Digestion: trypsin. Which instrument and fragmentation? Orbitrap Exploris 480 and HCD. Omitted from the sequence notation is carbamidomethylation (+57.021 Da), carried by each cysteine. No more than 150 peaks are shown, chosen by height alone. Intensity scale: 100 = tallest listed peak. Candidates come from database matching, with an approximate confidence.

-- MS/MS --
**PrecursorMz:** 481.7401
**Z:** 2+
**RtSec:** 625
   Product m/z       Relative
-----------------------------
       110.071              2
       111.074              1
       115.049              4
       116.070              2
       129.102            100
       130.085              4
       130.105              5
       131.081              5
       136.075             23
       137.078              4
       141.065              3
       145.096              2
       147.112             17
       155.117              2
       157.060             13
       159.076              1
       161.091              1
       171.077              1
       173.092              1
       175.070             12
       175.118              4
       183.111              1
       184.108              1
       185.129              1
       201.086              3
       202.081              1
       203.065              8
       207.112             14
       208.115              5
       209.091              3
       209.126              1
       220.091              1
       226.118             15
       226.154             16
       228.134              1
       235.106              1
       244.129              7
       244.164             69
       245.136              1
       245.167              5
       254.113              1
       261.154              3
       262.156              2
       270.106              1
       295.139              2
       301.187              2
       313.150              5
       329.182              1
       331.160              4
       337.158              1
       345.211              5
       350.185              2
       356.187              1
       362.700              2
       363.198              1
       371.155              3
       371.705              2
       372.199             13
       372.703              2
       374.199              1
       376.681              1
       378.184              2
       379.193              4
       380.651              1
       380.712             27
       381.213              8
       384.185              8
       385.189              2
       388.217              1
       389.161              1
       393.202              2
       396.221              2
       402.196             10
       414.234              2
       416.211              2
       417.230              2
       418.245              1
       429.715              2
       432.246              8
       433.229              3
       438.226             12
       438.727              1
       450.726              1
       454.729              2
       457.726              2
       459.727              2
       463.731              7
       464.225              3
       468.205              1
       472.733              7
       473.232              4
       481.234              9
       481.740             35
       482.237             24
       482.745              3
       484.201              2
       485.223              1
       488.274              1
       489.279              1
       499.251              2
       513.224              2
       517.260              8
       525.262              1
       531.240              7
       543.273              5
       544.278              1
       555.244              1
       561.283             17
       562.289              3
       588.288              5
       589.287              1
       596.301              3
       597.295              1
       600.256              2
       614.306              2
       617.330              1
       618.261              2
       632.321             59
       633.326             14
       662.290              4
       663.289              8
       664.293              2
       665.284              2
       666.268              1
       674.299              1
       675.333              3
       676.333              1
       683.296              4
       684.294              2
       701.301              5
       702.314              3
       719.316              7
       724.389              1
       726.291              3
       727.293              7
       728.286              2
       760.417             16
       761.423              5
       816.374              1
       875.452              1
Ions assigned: y1 at 147.112, y2 at 244.164, y3 at 345.211, y4 at 432.246, y5 at 561.283, y6 at 632.321, y7 at 760.417, y7^2 at 380.712, y8^2 at 438.226, b2 at 203.065, b3 at 331.160, b4 at 402.196, b5 at 531.240, b7 at 719.316, b8 at 816.374, y1-H2O at 129.102, y1-NH3 at 130.085, y2-H2O at 226.154, y4-H2O at 414.234, y5-H2O at 543.273, y6-H2O at 614.306, y7-H2O^2 at 371.705, y7-NH3^2 at 372.199, y8-NH3^2 at 429.715, b3-H2O at 313.150, b4-H2O at 384.185, b5-H2O at 513.224, b6-H2O at 600.256, b7-H2O at 701.301, a2 at 175.070, a4 at 374.199, prec-H2O^2 at 472.733, prec^2 at 481.740, int. AE-CO at 173.092, int. AE at 201.086, int. DK at 244.129, int. KAE at 329.182, int. AEST at 389.161, int. KAES at 416.211, y1-H2O isotope at 130.105, y2 isotope at 245.167, y7-NH3^2 isotope at 372.703, y7^2 isotope at 381.213, b4-H2O isotope at 385.189, y8^2 isotope at 438.727, prec-H2O^2 isotope at 473.232, prec^2 isotope at 482.237, y5-H2O isotope at 544.278, y5 isotope at 562.289, y6 isotope at 633.326, y7 isotope at 761.423
Candidate: SDKAESTPK (0.99)
Mods: none
Formula: C39H67N11O17
Calculated mass: 961.4716 Da
Error: -6.2 ppm
Share of listed intensity explained: 69%
Order not shown by the fragments: none